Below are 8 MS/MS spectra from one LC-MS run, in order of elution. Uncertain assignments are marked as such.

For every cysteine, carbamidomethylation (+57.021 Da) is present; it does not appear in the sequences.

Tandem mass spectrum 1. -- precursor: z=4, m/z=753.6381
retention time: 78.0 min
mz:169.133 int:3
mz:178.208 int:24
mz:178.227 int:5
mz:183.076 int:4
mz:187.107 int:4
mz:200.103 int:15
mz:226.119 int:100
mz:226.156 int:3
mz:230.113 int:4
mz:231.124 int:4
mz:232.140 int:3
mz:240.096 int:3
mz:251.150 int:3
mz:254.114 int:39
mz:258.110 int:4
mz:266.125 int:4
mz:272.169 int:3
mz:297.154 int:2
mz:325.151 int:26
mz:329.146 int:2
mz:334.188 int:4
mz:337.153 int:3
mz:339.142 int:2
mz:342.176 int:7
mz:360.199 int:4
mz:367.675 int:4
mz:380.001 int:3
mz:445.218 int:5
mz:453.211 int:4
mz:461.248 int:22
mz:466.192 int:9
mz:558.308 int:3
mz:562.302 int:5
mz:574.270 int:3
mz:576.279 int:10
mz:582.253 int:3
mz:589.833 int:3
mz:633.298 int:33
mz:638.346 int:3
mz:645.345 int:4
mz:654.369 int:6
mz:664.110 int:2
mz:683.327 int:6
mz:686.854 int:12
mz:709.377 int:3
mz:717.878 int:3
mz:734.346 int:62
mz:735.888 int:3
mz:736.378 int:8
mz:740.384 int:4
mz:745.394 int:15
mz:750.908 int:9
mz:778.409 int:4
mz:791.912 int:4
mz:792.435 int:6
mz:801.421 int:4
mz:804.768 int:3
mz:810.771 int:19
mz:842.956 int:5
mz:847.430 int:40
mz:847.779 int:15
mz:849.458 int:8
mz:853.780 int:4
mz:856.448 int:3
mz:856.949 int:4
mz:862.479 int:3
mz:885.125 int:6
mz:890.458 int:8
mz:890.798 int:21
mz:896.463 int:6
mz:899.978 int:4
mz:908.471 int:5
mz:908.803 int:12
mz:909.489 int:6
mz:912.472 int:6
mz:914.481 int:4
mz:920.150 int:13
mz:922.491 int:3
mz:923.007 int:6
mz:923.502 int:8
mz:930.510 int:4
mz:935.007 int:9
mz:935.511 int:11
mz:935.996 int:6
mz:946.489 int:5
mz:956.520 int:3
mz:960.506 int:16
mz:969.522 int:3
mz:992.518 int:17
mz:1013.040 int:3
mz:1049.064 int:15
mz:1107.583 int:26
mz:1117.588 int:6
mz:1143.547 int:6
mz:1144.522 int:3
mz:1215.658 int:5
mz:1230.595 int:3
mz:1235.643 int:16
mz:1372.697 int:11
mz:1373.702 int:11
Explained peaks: 200.103 internal-AQ | 226.119 a3 | 230.113 internal-TQ | 231.124 y4^2+ | 232.140 y2 | 240.096 internal-QE-H2O | 251.150 internal-HL | 254.114 b3 | 258.110 internal-QE | 266.125 internal-HQ | 325.151 b4 | 329.146 internal-AQE | 334.188 internal-PVH | 360.199 y3 | 367.675 y7^2+ | 453.211 b5 | 461.248 y4 | 562.302 y15^3+ | 576.279 y5 | 582.253 b6 | 633.298 y6 | 686.854 y12^2+ | 734.346 y7 | 745.394 y20^3+ | 750.908 y13^2+ | 778.409 y21^3+ | 810.771 y22^3+ | 842.956 y15^2+ | 847.430 y8 | 853.780 y23^3+ | 896.463 y24^3+ | 920.150 y25^3+ | 935.007 y17^2+ | 935.511 y17^2+ M+1 | 946.489 b27^3+ | 960.506 y9 | 992.518 y18^2+ | 1049.064 y19^2+ | 1107.583 y10 | 1117.588 y20^2+ | 1143.547 b11 | 1215.658 y22^2+ | 1230.595 b12 | 1235.643 y11 | 1372.697 y12 | 1373.702 y12 M+1
Rank 1: N[Ammonia-loss]GVAQEPVHLDSPAIKHQFLLTGDTQGR (prob. 70%)

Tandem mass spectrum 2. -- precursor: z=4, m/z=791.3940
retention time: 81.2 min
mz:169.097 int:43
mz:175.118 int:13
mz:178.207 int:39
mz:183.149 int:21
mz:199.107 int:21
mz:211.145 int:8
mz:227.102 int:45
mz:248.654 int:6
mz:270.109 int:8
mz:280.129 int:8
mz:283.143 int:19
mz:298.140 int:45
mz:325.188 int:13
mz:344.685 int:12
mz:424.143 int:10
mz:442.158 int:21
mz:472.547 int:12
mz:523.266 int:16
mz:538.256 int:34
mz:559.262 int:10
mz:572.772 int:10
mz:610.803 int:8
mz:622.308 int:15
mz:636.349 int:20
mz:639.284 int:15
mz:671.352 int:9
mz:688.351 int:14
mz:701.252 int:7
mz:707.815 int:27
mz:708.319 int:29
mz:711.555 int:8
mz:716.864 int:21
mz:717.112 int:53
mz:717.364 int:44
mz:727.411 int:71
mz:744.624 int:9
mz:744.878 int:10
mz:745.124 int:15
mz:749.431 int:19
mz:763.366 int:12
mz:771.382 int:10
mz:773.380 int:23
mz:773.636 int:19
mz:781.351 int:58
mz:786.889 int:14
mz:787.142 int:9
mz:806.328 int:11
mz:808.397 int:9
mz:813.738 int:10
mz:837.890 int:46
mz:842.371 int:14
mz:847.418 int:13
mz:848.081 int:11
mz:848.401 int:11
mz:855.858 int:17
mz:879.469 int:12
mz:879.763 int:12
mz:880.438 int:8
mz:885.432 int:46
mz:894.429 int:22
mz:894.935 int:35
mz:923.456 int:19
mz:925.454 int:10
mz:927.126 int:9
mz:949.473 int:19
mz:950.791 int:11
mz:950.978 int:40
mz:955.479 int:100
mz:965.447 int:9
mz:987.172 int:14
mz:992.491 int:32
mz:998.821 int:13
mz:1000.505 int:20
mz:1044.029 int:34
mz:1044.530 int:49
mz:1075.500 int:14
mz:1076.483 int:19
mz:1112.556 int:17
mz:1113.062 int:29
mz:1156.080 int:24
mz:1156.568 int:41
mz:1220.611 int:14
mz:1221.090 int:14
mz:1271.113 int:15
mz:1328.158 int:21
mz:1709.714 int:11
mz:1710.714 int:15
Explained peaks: 169.097 b2 | 175.118 y1 | 280.129 b3-H2O | 298.140 b3 | 325.188 internal-PIN | 344.685 y5^2+ | 538.256 b10^2+ | 572.772 b11-H2O^2+ | 639.284 y11^2+ | 707.815 y12^2+ | 708.319 y12^2+ M+1 | 716.864 y25^4+ | 717.112 y25^4+ M+1 | 717.364 y25^4+ M+2 | 773.380 y27^4+ | 773.636 y27^4+ M+1 | 781.351 y13^2+ | 786.889 p-NH3^4+ | 787.142 p-NH3^4+ M+1 | 813.738 y21^3+ | 837.890 y14^2+ | 847.418 y22^3+ | 885.432 y23^3+ | 894.429 y15^2+ | 894.935 y15^2+ M+1 | 950.978 y16^2+ | 955.479 y25^3+ | 1000.505 y17^2+ | 1044.029 b19^2+ | 1044.530 b19^2+ M+1 | 1112.556 y19^2+ | 1113.062 y19^2+ M+1 | 1156.080 y20^2+
Rank 1: APEPINTQSHSVLILFHSDNSGENRGWR selected as M+1 (prob. 98%)

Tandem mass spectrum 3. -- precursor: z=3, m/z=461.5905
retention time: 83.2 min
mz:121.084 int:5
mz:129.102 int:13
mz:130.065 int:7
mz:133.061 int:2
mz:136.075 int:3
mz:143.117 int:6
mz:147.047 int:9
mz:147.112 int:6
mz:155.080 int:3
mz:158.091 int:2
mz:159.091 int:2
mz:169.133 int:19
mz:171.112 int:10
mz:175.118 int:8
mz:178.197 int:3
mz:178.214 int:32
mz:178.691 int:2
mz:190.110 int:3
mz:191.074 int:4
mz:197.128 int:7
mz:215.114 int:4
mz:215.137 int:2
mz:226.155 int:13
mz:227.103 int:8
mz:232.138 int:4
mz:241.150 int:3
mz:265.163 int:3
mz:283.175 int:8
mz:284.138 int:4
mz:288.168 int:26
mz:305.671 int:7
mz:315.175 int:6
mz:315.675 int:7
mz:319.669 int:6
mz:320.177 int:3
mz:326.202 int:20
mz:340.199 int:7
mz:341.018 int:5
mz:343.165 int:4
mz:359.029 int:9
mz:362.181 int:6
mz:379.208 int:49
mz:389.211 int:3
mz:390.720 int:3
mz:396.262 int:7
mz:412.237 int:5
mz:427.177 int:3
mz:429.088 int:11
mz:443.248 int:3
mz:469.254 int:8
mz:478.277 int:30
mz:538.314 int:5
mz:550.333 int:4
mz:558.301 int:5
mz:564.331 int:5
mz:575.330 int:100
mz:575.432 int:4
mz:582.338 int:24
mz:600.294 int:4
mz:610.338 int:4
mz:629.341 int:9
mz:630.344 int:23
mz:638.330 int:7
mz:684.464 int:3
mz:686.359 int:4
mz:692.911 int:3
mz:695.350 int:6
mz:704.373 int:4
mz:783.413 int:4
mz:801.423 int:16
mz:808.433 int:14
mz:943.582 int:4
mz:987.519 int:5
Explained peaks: 143.117 a2 | 155.080 internal-GP | 158.091 y1-NH3 | 159.091 Imm-W | 169.133 internal-PV-CO | 171.112 b2 | 175.118 y1 | 190.110 y3^2+ | 197.128 internal-PV | 215.114 y2-NH3 | 226.155 internal-PK | 227.103 internal-PE | 232.138 y2 | 283.175 internal-GPK | 284.138 internal-WP | 288.168 y5^2+ | 340.199 b6^2+ | 362.181 y3-NH3 | 379.208 y3 | 396.262 b4 | 469.254 internal-GPKW | 478.277 y4 | 558.301 y9^2+ | 564.331 b5-H2O | 575.330 y5 | 582.338 b5 | 638.330 internal-PKWPE | 686.359 y6-H2O | 704.373 y6 | 783.413 y7-H2O | 801.423 y7 | 808.433 b7
Rank 1: LGPKWPEPVFGR (prob. 99%)

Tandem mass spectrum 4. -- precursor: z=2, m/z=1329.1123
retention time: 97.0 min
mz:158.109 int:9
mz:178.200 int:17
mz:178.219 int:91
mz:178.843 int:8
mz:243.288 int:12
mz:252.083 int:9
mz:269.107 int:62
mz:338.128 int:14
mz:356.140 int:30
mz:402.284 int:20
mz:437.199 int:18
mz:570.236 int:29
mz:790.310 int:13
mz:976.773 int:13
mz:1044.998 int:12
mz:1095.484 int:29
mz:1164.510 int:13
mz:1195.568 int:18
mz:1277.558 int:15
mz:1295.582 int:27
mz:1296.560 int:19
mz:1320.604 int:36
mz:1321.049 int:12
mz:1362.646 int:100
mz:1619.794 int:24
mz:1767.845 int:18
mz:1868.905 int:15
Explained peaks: 269.107 b2 | 338.128 b3-H2O | 356.140 b3 | 402.284 y3 | 437.199 b4-H2O | 570.236 b5 | 1095.484 y9 | 1277.558 b12-H2O | 1295.582 b12 | 1320.604 p-NH3^2+ | 1362.646 y12 | 1619.794 y15
Rank 1: MHSVN[Deamidated]GYTFGSLPGLSMCAEDRVK (prob. 75%)

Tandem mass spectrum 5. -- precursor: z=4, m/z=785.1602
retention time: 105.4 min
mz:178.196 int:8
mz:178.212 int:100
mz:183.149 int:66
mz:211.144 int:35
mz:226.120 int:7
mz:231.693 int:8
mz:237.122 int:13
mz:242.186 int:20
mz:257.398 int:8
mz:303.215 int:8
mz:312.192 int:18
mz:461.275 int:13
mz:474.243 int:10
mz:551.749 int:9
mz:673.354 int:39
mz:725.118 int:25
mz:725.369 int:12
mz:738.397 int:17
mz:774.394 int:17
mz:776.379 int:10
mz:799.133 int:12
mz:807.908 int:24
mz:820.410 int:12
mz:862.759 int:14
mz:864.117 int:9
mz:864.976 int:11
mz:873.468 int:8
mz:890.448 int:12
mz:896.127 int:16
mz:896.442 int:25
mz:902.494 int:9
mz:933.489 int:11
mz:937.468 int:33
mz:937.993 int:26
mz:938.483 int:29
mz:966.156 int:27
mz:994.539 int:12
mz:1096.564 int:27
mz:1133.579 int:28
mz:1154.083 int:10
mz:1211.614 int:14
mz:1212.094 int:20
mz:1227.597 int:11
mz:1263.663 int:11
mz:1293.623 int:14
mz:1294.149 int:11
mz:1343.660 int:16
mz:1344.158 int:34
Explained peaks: 242.186 b2 | 312.192 internal-PIT | 461.275 y4 | 673.354 y6 | 774.394 y7 | 807.908 y14^2+ | 937.468 y8 | 937.993 y16^2+ | 966.156 y25^3+ | 994.539 y17^2+ | 1096.564 y19^2+ | 1133.579 y10 | 1154.083 y20^2+ | 1211.614 y21^2+ | 1263.663 b11 | 1343.660 y23^2+ | 1344.158 y23^2+ M+1
Rank 1: KIPITYDN[Deamidated]GFLFIHTDKPVYTPDQSVK (prob. 95%)

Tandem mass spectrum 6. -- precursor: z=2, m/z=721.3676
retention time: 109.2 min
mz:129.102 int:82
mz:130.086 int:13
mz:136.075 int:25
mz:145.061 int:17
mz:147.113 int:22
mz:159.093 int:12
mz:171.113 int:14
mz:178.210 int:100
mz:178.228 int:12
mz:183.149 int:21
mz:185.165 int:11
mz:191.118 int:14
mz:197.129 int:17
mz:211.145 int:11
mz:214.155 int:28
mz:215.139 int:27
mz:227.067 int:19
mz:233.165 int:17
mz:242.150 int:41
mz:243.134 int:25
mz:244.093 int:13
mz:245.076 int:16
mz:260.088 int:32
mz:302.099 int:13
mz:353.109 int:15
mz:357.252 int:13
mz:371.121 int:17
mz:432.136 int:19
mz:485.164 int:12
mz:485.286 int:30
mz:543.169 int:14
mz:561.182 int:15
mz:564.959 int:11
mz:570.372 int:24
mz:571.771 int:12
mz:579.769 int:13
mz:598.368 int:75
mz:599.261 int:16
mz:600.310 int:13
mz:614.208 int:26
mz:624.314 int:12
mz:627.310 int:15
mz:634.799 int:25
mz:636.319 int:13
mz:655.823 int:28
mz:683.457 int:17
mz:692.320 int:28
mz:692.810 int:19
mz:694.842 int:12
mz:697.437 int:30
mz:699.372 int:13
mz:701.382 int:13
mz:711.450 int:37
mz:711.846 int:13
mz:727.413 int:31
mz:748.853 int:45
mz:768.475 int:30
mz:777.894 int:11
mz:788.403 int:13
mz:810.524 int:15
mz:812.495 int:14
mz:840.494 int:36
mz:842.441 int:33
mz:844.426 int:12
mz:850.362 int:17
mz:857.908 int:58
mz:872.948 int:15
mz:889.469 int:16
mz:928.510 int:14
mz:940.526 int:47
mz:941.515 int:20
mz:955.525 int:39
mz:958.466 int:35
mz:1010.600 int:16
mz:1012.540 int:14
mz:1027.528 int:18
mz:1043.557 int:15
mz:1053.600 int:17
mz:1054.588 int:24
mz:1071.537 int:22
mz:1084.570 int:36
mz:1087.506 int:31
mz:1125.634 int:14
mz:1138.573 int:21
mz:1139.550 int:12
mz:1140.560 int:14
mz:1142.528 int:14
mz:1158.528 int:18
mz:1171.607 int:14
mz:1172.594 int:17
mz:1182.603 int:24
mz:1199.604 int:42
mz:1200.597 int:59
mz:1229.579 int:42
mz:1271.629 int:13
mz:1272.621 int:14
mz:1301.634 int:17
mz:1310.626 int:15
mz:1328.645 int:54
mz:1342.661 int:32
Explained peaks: 214.155 a2 | 242.150 b2 | 655.823 y13-H2O^2+ | 699.372 y7 | 958.466 y10 | 1087.506 y11 | 1200.597 y12 | 1310.626 y13-H2O | 1328.645 y13
Rank 1: IQIEDGSGD[Dehydrated]AVLSR (prob. 20%); or IQIEDGSGDAVLS[Dehydrated]R (prob. 15%)
Same sequence; the site is what is uncertain.

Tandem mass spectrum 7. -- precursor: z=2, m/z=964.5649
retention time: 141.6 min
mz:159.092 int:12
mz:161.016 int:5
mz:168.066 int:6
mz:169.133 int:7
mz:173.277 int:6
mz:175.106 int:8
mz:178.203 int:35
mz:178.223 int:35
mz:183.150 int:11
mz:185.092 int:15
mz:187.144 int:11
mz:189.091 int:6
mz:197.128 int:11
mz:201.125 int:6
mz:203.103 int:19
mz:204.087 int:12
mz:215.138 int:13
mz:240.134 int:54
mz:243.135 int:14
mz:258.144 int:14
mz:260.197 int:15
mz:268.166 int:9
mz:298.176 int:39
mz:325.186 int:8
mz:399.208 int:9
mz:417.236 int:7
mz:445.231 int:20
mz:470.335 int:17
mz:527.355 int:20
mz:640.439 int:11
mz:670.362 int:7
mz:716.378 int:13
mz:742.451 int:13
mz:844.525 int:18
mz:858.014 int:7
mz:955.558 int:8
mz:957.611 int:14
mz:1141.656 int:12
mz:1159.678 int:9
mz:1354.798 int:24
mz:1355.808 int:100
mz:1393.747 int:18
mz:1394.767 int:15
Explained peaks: 159.092 Imm-W | 169.133 internal-PV-CO | 175.106 a2 | 185.092 b2-H2O | 187.144 internal-TI-CO | 197.128 internal-PV | 203.103 b2 | 215.138 internal-TI | 240.134 internal-EK-H2O | 243.135 internal-IE | 258.144 internal-EK | 260.197 y2 | 268.166 internal-LGP | 298.176 b3-H2O | 417.236 a4 | 445.231 b4 | 470.335 y4 | 527.355 y5 | 640.439 y6 | 716.378 internal-PVW[Oxidation]LGF | 742.451 y13^2+ | 844.525 y8 | 955.558 p-H2O^2+ | 957.611 y9 | 1159.678 y10 | 1355.808 y12
Rank 1: TTIEKPVW[Oxidation]LGFLGPIIK (prob. 75%)

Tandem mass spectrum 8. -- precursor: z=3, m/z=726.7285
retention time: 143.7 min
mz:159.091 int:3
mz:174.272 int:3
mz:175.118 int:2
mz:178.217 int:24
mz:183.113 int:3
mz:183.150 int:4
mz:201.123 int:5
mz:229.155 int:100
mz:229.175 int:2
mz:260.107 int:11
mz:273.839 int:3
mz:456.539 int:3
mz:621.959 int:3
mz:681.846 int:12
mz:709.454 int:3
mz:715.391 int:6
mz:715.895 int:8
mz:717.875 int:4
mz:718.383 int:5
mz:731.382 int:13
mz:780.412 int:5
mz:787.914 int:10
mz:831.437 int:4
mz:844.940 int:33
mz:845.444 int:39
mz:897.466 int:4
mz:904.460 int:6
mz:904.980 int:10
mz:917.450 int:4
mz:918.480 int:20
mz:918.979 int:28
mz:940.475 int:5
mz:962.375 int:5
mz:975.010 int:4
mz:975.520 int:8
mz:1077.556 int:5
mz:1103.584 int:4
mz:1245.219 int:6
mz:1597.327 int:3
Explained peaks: 159.091 Imm-W | 229.155 y2 | 260.107 b2 | 681.846 b11^2+ | 731.382 b12^2+ | 787.914 b13^2+ | 844.940 b14^2+ | 845.444 b14^2+ M+1 | 918.480 b15^2+ | 918.979 b15^2+ M+1 | 940.475 b7 | 975.010 b16^2+ | 975.520 b16^2+ M+1 | 1077.556 b8
Rank 1: MQPWLRQHLGDVLNFLPL selected as M+1 (prob. 99%)

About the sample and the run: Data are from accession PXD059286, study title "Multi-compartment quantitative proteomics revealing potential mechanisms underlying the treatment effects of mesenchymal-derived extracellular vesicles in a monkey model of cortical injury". The analysed material came from Macaca mulatta. The sample: material: depleted plasma; health: cortical injury of primary motor cortex; time: 14 days after injury (before second infusion). Peptides were generated by digestion with trypsin. Tandem mass spectra were obtained on Orbitrap Fusion Lumos by means of HCD fragmentation.